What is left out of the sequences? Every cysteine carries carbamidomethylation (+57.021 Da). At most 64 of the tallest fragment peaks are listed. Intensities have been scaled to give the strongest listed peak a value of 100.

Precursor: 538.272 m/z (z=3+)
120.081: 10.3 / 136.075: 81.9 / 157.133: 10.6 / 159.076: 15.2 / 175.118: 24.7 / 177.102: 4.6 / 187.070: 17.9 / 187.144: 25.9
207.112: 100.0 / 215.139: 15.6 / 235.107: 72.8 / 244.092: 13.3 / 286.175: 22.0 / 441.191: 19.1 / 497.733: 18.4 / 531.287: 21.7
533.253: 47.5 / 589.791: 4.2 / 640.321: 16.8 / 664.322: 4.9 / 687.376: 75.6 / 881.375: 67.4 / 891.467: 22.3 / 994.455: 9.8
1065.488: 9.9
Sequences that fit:
1) AYVTIAIGCTGGHHR: 0.99
Modified residues: only the fixed ones | Elemental formula: C69H109N23O20S | Monoisotopic mass: 1611.7940 Da | Cleavages seen: 8 of 14 | Organism: Pseudomonas putida | Measured neutral mass: 1611.794 Da | Residues whose order the peaks leave open: A1-Y2, G8-C9, T10-H14
Peak labels:
a2: 207.112
imm(Y): 136.075
b2: 235.107
y8: 881.375
y10^2: 533.253
TI-28 internal: 187.144
y1: 175.118
TIA internal: 286.175
y8^2: 441.191
y9^2: 497.733
y12^2: 640.321
TI internal: 215.139
TG internal: 159.076
y10: 1065.488
y9: 994.455
y6: 664.322
y11^2: 589.791

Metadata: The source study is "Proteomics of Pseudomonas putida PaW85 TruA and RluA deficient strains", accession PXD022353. The sample was taken from Pseudomonas putida KT2440. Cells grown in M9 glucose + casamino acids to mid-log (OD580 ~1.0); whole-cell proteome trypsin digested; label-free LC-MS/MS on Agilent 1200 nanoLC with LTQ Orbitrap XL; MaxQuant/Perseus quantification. Sample details: strain: PaW85 (KT2440 isogenic); material: whole cells; genotype: wild type; medium: M9 glucose + casamino acids; time: mid-log phase. The peptides result from digestion with trypsin. Measured on LTQ Orbitrap XL.